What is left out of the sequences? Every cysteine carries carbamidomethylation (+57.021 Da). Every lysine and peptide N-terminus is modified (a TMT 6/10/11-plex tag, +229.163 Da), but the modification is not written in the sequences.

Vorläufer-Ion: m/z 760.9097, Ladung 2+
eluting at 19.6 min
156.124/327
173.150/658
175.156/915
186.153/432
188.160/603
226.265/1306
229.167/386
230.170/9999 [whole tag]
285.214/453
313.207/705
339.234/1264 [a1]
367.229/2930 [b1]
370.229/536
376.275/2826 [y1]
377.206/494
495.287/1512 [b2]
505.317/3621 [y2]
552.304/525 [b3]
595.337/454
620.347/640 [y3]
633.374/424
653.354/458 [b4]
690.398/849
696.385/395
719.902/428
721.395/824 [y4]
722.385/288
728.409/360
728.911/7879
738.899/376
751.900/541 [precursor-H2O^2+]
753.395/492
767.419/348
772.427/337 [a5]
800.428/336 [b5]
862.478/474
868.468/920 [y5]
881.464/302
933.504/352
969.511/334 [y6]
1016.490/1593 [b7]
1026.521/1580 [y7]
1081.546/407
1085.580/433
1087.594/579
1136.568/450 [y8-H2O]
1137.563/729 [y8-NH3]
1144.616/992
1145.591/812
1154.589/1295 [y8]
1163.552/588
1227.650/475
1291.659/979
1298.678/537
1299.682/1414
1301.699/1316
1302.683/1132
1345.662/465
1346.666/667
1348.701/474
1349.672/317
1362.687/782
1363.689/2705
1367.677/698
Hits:
* HQGTFTDEK | 99%
Elemental formula: C61[13C]8H107N15[15N]2O21; Precursor error: +0.8 ppm; Intensity explained: 48%; Bond coverage: 8 of 8; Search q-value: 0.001; Source protein: SWI/SNF complex subunit SMARCC1 (SMARCC1, Q92922); Position in protein: 191-199; Neutral mass: 1519.805 Da; Order not shown by the fragments: none

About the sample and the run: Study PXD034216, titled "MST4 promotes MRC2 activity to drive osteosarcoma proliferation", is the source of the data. Biological source: Homo sapiens. Experimental condition: strain: SaOS-2; material: osteosarcoma cells; tmt mix: MST4 overexpression and empty vector control, three replicates each. Peptides were produced with trypsin as the protease. Run on Orbitrap Fusion, fragmented with HCD.